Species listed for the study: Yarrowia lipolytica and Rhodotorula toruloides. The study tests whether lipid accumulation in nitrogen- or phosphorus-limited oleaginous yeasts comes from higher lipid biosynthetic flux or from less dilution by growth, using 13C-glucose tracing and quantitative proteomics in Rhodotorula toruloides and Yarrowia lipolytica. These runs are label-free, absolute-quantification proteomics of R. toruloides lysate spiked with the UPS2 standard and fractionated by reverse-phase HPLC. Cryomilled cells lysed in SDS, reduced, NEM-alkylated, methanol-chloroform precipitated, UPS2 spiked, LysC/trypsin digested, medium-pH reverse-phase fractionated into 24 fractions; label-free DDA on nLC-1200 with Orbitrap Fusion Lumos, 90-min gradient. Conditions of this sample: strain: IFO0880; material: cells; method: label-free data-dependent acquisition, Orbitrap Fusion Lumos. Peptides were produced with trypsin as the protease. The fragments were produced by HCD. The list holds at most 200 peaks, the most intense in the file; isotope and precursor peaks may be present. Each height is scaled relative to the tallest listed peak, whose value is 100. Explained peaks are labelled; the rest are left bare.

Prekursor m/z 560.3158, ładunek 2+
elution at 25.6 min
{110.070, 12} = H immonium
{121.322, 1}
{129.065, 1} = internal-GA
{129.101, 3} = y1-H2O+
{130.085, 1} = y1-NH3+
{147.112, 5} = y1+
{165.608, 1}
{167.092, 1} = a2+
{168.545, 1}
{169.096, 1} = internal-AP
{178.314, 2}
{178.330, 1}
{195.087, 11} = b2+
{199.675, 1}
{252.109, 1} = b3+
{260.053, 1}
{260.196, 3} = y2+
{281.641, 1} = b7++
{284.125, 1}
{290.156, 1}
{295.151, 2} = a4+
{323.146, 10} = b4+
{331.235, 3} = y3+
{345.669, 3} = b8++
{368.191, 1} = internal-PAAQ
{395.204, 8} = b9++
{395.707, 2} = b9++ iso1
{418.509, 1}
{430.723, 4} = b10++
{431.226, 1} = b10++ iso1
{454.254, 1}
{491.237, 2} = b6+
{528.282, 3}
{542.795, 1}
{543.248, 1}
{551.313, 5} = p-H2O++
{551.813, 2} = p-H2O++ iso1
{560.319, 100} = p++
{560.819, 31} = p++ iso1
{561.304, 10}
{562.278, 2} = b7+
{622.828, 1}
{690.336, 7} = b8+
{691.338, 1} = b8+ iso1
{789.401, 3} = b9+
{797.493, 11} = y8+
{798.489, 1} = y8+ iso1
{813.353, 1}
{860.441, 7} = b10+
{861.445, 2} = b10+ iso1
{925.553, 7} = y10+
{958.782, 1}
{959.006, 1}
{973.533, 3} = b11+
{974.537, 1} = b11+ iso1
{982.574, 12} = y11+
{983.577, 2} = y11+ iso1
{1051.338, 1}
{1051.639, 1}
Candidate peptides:
1. HGGAPAAQVAIK | 99%
Molecular formula: C49H82N16O14; Monoisotopic mass: 1118.6196 Da; Bonds covered: 10 of 11; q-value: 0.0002; Order taken from the database: P5-A6